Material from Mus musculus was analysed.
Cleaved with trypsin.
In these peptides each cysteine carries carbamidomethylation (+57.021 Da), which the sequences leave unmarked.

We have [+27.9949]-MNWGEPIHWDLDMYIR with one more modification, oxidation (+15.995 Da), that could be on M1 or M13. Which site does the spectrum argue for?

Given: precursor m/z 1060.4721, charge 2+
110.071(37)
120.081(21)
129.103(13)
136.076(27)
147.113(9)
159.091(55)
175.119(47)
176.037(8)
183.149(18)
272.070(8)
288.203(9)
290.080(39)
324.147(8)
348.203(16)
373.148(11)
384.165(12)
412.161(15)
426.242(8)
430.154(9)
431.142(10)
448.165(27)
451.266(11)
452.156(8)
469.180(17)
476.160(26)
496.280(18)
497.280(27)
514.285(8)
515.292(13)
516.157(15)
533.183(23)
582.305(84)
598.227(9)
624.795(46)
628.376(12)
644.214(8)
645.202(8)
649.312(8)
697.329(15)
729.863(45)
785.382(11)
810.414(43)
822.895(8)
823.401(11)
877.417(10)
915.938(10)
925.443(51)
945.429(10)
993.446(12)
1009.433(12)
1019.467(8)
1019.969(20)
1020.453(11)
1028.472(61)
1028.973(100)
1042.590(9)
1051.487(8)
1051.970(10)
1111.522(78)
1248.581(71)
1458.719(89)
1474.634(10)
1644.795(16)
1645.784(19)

The peptide is [+27.9949]-M[+15.9949]NWGEPIHWDLDMYIR, with the modification on M1. ion(s): y4 at 582.305, y8 at 1111.522 and y11 at 1458.719 | fits: M1 | does not fit: M13.

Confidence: good, 85%
Interpreted peaks: 110.071 H immonium, 136.076 Y immonium, 159.091 W immonium, 175.119 y1, 176.037 b1, 272.070 b2-H2O, 288.203 y2, 290.080 b2, 324.147 int HW, 348.203 int PIH, 373.148 int WGE, 412.161 b3-CH4SO, 448.165 a3, 451.266 y3, 469.180 b4-CH4SO, 476.160 b3, 516.157 b4-NH3, 533.183 b4, 582.305 y4, 598.227 b5-CH4SO, 624.795 y9^2+, 644.214 b5-H2O, 645.202 b5-NH3, 649.312 int PIHWD, 697.329 y5, 729.863 y11^2+, 785.382 y12-H2O^2+, 810.414 y6, 822.895 y13^2+, 823.401 y13^2+ 13C, 915.938 y14^2+, 925.443 y7, 1028.472 p-CH4SO^2+, 1028.973 p-CH4SO^2+ 13C, 1111.522 y8, 1248.581 y9, 1458.719 y11, 1474.634 b12-CH4SO, 1644.795 y13